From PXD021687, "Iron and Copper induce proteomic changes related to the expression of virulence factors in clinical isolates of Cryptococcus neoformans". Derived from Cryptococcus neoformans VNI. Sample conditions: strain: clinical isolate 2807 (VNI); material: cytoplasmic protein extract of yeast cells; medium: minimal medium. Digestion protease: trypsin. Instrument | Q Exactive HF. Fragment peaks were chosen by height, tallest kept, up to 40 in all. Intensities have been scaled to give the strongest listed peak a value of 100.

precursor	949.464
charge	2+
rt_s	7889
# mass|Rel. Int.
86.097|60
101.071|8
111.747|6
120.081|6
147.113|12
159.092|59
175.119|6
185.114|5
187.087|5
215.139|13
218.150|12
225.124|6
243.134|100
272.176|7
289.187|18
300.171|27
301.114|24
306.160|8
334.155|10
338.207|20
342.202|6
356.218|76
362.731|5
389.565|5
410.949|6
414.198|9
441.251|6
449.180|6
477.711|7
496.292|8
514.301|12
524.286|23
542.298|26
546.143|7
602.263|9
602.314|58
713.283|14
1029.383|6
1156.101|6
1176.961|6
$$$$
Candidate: ELLWFDYTDLPSEAAK
Certainty: 90%
Elemental formula: C89H128N18O28; Monoisotopic mass: 1896.9145 Da; Matched intensity: 78%; Bond coverage: 7 of 15; Source protein: Formate dehydrogenase (CNAG_06672, J9VNC5); Residues: 189-204; Species: Cryptococcus neoformans
Fragment ions:
y1 147.11
y2 218.15
y3 289.19
y6 602.31
b2 243.13
b3 356.22
b4 542.30
b2-H2O 225.12
b3-H2O 338.21
b4-H2O 524.29
a2 215.14
a4 514.30
internal LW-CO 272.18
internal LW 300.17
internal WF-CO 306.16
internal WF 334.16
internal WFD 449.18
immonium L/I 86.10
immonium F 120.08
immonium W 159.09